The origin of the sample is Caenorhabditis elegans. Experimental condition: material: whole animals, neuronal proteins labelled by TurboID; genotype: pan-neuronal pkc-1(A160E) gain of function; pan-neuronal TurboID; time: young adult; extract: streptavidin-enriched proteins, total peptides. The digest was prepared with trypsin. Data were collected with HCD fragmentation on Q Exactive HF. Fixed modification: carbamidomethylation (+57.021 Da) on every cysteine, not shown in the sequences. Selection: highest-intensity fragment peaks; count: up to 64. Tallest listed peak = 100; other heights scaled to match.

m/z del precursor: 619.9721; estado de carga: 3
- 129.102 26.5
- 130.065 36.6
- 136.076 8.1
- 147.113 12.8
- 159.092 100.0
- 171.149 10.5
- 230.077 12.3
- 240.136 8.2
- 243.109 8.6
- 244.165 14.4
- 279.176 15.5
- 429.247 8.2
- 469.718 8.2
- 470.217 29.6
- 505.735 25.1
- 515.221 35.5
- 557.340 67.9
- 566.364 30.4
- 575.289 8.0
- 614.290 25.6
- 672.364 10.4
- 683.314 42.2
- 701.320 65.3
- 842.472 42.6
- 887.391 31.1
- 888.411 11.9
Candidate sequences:
  RAGDDVSWEGLDPANKK: 99%
PTMs: none
Elemental formula: C79H124N24O28
Calculated mass: 1856.9017 Da
Precursor error: -3.9 ppm
Order not shown by the fragments: R1-D5, G10-L11, P13-K16
Peak annotations:
- 129.102 26.5 = y1-H2O
- 130.065 36.6 = unassigned
- 136.076 8.1 = unassigned
- 147.113 12.8 = y1
- 159.092 100.0 = imm W
- 171.149 10.5 = unassigned
- 230.077 12.3 = unassigned
- 240.136 8.2 = unassigned
- 243.109 8.6 = unassigned
- 244.165 14.4 = unassigned
- 279.176 15.5 = y5^2+
- 429.247 8.2 = unassigned
- 469.718 8.2 = unassigned
- 470.217 29.6 = unassigned
- 505.735 25.1 = unassigned
- 515.221 35.5 = b5
- 557.340 67.9 = y5
- 566.364 30.4 = unassigned
- 575.289 8.0 = unassigned
- 614.290 25.6 = b6
- 672.364 10.4 = y6
- 683.314 42.2 = b7-H2O
- 701.320 65.3 = b7
- 842.472 42.6 = y8
- 887.391 31.1 = b8
- 888.411 11.9 = unassigned